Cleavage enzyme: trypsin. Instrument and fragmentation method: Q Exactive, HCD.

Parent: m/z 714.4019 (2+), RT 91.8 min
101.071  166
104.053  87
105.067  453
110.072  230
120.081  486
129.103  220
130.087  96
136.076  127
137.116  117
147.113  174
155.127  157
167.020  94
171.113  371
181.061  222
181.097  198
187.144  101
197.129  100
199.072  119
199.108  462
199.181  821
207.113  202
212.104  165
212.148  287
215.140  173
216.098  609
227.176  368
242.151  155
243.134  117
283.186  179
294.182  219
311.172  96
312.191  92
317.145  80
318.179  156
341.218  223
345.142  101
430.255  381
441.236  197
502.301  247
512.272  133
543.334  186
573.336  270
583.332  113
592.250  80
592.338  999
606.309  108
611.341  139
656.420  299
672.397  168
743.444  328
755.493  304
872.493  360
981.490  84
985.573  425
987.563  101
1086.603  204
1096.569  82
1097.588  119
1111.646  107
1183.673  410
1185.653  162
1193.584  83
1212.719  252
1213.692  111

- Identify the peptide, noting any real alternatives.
  SQTDQLVLIFAGK(+8)
P(correct): 0.99
Next best: nothing close

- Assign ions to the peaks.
    101.071 Q immonium
  120.081 F immonium
  137.116 y1-H2O
  155.127 y1
  199.072 b2-NH3
  212.148 y2
  216.098 b2
  283.186 y3
  317.145 b3
  341.218 internal QLV
  345.142 internal QTD
  430.255 y4
  543.334 y5
  656.420 y6
  755.493 y7
  1111.646 y10
  1212.719 y11

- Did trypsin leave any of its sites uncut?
  No missed cleavages.

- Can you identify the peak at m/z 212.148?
  At m/z 212.148: y2, corresponding to the last 2 residues (GK), charge 1+.

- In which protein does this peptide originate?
  Ubiquilin-2 (UBQLN2, Q9UHD9), residues 67 to 79.

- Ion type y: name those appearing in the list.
  y1, y2, y3, y4, y5, y6, y7, y10 and y11.